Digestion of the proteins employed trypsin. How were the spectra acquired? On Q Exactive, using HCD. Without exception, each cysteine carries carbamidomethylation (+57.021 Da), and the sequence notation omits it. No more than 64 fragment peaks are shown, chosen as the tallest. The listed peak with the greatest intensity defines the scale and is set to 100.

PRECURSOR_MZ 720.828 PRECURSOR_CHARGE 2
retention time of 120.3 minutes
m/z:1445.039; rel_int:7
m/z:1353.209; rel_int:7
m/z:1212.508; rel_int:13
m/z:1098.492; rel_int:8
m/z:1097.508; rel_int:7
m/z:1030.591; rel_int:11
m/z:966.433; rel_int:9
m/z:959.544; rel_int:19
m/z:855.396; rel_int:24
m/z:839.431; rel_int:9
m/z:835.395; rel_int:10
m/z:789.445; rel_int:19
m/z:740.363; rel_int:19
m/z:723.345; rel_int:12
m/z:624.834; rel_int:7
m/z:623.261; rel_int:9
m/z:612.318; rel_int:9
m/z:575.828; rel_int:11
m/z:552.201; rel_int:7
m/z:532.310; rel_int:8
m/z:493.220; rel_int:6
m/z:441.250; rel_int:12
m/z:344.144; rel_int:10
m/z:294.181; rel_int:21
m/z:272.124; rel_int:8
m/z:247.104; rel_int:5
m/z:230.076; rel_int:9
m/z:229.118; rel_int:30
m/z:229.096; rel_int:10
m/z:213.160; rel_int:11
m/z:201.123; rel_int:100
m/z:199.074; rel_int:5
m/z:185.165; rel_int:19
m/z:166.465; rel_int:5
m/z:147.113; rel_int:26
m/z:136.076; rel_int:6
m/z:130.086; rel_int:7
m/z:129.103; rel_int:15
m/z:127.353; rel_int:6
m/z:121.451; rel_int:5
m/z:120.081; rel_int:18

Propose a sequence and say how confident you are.
DLDNQDQGNFFK
Confidence in the match: almost certain
Other contenders: none found

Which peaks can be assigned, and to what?
147.113 -> y1, 294.181 -> y2, 441.250 -> y3, 612.318 -> y5, 740.363 -> y6, 855.396 -> y7, 1097.508 -> y9, 229.118 -> b2, 344.144 -> b3, 129.103 -> y1-H2O, 130.086 -> y1-NH3, 723.345 -> y6-NH3, 966.433 -> y8-NH3, 201.123 -> a2, 230.076 -> int(DN), 120.081 -> imm F

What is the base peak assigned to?
At m/z 201.123: a2, corresponding to the first 2 residues (DL), charge 1+, minus CO.

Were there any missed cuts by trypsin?
No.

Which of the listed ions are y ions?
y1, y2, y3, y5, y6, y7 and y9.